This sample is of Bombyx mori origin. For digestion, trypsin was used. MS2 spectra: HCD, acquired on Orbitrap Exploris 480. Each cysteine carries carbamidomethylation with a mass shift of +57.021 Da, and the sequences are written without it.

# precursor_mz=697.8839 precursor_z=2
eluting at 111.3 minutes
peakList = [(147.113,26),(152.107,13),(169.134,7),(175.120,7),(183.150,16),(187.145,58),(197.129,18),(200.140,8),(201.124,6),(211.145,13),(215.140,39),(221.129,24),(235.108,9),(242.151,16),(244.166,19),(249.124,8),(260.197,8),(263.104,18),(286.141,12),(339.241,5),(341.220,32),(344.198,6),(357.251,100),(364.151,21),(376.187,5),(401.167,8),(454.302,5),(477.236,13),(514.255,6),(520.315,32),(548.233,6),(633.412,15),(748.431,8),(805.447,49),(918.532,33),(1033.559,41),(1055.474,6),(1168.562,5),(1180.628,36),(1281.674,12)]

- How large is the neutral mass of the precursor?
  Take the m/z, subtract 1.00728, multiply what remains by 2, and you get 1393.753 Da.

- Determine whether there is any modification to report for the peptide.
  No, none.

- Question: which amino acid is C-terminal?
  Residue: lysine (K).

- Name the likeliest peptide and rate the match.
  - LTFDLGDIYPIK [near certain]

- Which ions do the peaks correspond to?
  147.113 [y1], 183.150 [internal PI-CO], 187.145 [a2], 197.129 [b2-H2O], 211.145 [internal PI], 215.140 [b2], 221.129 [internal TF-CO], 235.108 [internal FD-CO], 249.124 [internal TF], 260.197 [y2], 263.104 [internal FD], 286.141 [internal DLG], 339.241 [y3-H2O], 344.198 [b3-H2O], 357.251 [y3], 364.151 [internal TFD], 376.187 [internal FDL], 401.167 [internal DLGD], 477.236 [b4], 520.315 [y4], 748.431 [y6], 805.447 [y7], 918.532 [y8], 1033.559 [y9], 1180.628 [y10], 1281.674 [y11]

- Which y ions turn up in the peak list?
  y1, y2, y3, y4, y6, y7, y8, y9, y10 and y11.

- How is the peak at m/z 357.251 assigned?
  Assignment for m/z 357.251: y3, i.e. the last 3 residues (PIK), charge 1+.